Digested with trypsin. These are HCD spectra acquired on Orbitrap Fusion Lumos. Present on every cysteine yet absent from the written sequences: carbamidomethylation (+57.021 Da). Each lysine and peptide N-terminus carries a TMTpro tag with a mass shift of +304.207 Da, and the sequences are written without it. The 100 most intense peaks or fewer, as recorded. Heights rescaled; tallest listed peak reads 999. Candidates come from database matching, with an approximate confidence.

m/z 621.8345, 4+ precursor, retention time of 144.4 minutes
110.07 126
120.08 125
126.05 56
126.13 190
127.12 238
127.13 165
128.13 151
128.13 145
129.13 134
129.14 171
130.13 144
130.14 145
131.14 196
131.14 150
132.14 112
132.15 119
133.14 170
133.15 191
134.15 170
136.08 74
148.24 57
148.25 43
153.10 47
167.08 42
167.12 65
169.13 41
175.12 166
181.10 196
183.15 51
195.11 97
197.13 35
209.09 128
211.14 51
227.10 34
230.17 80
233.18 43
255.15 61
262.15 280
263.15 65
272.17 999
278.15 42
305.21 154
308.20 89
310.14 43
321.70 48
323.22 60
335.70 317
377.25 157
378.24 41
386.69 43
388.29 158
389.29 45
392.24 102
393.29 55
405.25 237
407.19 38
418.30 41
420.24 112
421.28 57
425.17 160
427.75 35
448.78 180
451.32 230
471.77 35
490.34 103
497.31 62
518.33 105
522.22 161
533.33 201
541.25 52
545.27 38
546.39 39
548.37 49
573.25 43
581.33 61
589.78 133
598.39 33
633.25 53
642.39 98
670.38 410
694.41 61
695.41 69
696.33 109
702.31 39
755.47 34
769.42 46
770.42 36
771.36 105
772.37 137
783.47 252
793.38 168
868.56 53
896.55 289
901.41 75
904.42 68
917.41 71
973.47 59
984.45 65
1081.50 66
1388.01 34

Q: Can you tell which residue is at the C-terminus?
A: Arginine (R)

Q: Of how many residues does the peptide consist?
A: It has 19 residues.

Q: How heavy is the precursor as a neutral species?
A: 2483.309 Da, which is the difference m/z − 1.00728 multiplied by 4.

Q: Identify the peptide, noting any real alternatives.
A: DLHILPPPLIPT(ph)PPPDDPR, probability 0.99

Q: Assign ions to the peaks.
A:
imm H	110.07
reporter ion	126.13
reporter ion	127.12
reporter ion	127.13
reporter ion	128.13
reporter ion	128.13
reporter ion	129.13
reporter ion	129.14
reporter ion	130.13
reporter ion	130.14
reporter ion	131.14
reporter ion	131.14
reporter ion	132.14
reporter ion	132.15
reporter ion	133.14
reporter ion	133.15
reporter ion	134.15
y1	175.12
y2-NH3	255.15
y2	272.17
intact tag	305.21
int. LPP	308.20
int. PPD	310.14
b3 2+	335.70
b4 2+	392.24
int. LPPP	405.25
int. PPPD	407.19
b1	420.24
int. ILPP	421.28
int. PPDD	425.17
b5 2+	448.78
b6 2+	497.31
int. PPPLI	518.33
int. PPPDD	522.22
b2	533.33
a3	642.39
b3	670.38
y6	696.33
a4	755.47
b4	783.47
y7	793.38
a5	868.56
b5	896.55
y9-H3PO4	973.47

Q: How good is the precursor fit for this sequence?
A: -2.5 ppm, based on a calculated m/z of 621.8360.